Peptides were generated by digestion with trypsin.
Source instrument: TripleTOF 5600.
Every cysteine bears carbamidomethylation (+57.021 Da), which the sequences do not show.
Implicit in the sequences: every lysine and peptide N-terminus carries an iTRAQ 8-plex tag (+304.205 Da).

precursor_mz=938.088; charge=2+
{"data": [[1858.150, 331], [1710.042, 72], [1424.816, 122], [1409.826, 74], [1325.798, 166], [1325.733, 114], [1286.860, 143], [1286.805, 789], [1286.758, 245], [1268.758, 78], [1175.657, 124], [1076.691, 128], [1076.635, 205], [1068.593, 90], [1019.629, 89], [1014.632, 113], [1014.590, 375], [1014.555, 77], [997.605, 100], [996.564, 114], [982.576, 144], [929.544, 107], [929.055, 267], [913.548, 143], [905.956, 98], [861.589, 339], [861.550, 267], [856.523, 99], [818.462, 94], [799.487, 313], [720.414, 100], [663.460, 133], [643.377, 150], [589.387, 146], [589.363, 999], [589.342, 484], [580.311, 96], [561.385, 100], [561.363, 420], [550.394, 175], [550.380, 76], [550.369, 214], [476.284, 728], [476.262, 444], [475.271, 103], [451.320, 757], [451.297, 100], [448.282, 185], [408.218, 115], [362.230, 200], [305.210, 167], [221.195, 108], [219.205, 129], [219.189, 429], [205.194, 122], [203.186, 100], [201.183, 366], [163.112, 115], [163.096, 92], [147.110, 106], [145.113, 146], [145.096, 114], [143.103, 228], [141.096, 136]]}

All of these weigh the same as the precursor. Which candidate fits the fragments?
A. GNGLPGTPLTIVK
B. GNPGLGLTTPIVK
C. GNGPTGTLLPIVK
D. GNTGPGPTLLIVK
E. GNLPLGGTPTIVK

Answer: E

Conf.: very strong
Explained peaks:
451.320  y1
550.380  y2
663.460  y3
1019.629  y7
1286.805  y10
362.230  b1
476.284  b2
589.363  b3
799.487  b5
856.523  b6
913.548  b7
1014.590  b8
1325.798  b11
1424.816  b12
996.564  b8-H2O
448.282  a2
561.363  a3